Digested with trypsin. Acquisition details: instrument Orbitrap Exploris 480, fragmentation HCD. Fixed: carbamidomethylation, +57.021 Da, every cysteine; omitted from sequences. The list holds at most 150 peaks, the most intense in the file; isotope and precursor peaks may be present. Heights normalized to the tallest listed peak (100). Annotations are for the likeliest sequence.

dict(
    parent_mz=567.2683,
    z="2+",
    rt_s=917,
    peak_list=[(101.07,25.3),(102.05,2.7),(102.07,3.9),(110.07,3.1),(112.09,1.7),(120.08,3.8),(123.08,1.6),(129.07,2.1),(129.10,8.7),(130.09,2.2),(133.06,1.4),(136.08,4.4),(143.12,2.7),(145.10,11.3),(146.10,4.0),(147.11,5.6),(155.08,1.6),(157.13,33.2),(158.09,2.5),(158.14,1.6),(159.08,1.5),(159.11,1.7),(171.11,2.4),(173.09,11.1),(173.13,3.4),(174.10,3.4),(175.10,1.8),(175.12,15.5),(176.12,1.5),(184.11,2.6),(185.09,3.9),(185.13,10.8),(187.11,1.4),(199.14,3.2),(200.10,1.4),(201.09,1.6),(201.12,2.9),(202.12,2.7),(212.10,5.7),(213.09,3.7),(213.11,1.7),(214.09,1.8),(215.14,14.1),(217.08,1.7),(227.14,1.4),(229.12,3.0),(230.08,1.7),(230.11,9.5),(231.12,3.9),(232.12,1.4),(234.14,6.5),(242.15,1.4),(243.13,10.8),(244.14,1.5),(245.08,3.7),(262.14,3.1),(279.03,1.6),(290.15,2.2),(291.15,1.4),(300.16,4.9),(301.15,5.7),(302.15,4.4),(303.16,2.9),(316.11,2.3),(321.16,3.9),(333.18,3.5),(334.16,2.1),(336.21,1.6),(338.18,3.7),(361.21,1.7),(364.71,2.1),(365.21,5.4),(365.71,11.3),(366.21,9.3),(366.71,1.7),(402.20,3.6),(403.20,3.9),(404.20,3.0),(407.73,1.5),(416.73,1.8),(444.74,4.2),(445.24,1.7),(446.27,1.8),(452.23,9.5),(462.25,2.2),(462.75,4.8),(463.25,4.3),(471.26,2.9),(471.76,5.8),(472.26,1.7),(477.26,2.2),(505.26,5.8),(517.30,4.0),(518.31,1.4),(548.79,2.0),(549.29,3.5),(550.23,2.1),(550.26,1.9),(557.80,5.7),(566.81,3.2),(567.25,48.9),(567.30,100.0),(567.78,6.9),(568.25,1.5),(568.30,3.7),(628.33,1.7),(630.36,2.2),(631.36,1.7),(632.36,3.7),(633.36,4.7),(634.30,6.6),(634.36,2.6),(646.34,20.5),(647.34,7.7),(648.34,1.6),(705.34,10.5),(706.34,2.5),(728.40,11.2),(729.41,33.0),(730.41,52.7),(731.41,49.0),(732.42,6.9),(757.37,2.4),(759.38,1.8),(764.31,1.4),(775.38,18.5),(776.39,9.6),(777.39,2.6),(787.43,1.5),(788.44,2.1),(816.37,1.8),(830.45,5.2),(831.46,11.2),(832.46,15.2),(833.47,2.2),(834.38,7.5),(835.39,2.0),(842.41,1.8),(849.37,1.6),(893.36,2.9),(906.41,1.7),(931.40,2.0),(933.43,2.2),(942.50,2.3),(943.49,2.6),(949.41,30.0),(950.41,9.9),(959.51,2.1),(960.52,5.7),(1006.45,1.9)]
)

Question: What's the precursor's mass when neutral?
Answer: 1132.522 Da, the result of (m/z minus 1.00728) times 2.

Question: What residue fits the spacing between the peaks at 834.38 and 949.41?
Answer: The peaks are 115.03 apart, matching aspartate (D) with residue mass 115.03.

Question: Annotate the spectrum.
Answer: y_1+ at 147.11, y_2+ at 262.14, y_3+ at 361.21, y_5+ at 505.26, y_6+ at 634.30, y_7+ at 705.34, y_8+ at 834.38, y_9+ at 949.41, b_2+ at 185.13, b_3+ at 300.16, y_1-H2O+ at 129.10, y_1-NH3+ at 130.09, y_8-H2O+ at 816.37, y_9-H2O+ at 931.40, a_2+ at 157.13, DEA internal at 316.11, E immonium at 102.05, a_2+ iso1 at 158.14, y_7+ iso1 at 706.34, y_8+ iso1 at 835.39, y_9+ iso1 at 950.41

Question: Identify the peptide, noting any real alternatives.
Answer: ALDEAEGSVDK
Match probability: 99%